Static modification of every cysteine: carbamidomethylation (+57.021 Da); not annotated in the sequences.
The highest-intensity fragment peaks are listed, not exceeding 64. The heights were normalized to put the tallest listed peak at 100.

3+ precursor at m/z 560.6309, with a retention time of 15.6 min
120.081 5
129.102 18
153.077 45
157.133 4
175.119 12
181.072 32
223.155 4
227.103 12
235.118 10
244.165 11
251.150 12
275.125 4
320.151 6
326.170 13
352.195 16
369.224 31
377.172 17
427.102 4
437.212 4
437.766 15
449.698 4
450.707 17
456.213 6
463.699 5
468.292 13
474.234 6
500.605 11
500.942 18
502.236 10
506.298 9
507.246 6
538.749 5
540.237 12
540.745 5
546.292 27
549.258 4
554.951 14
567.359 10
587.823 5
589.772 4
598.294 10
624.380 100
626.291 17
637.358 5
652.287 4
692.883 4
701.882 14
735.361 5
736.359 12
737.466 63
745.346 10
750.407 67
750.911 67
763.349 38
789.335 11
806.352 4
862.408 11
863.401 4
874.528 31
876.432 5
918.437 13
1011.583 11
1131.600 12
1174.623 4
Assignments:
mz,ion
175.119,y1
369.224,y3
468.292,y4
567.359,y5
624.380,y6
737.466,y7
874.528,y8
437.766,y8 2+
1011.583,y9
506.298,y9 2+
587.823,y10 2+
637.358,y11 2+
701.882,y12 2+
750.407,y13 2+
500.605,y13 3+
181.072,b1
806.352,b6
352.195,y3-NH3
692.883,y12-H2O 2+
153.077,a1
554.951,prec-NH3 3+
223.155,internal HL-CO
227.103,internal PE
251.150,internal HL
275.125,internal HH
326.170,internal PEV
626.291,internal PEVYH
763.349,internal PEVYHH
500.942,y13 3+ M+1
750.911,y13 2+ M+1
Matches:
- [Carbamyl]-HPEVYHHLGVVPPR (prob. 99%)
PTMs: carbamylation on the N-terminus
Molecular formula: C77H114N24O19
Explained intensity: 70%
Bond coverage: 12 of 13
From protein: Nuclear valosin-containing protein-like (NVL, O15381)
Location: 286-299
Neutral mass: 1678.871 Da
Stretches of unproven order: none

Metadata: In terms of species, the sample is from Homo sapiens. Conditions of this sample: run type: fraction series; strain: HEK293; material: cells; fraction: 14. Peptides were produced with trypsin as the protease. Frag. method: HCD.